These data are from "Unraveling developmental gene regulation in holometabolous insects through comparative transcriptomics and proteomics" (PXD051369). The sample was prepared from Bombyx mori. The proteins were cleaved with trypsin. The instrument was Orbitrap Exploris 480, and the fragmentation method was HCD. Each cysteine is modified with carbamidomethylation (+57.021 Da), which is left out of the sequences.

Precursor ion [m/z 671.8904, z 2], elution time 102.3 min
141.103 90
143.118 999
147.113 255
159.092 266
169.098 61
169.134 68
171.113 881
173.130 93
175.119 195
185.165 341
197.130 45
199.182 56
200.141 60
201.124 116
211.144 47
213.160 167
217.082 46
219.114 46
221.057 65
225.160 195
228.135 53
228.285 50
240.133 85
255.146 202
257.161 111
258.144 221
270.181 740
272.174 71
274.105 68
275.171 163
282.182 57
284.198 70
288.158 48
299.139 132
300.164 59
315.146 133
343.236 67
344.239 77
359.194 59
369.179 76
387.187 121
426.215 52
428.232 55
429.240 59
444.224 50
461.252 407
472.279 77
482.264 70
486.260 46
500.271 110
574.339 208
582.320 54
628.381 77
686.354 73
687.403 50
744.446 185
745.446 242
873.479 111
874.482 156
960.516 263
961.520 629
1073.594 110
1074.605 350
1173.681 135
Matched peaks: y1 147.113, y2 275.171, y3 461.252, y4 574.339, y6 744.446, y7 873.479, y8 960.516, y9 1073.594, b2 171.113, b3 270.181, y2-18 257.161, y2-17 258.144, y3-17 444.224, a2 143.118, internal LS-28 173.130, internal IV-28 185.165, internal LS 201.124, internal IV 213.160, internal SE 217.082, internal SEG 274.105, internal GIL 284.198, internal WQ 315.146, internal LSEG 387.187, internal LWQ 428.232, immonium W 159.092
Leading candidate: GIVLSEGILWQK, 99%
Mods: none | Elemental formula: C63H103N15O17 | Calculated mass: 1341.7656 Da | Precursor error: +0.5 ppm | Explained intensity: 60% | Backbone bonds with an ion: 9 of 11 | Source protein: Cytochrome P450 (A0A8R1WF28) | Species: Bombyx mori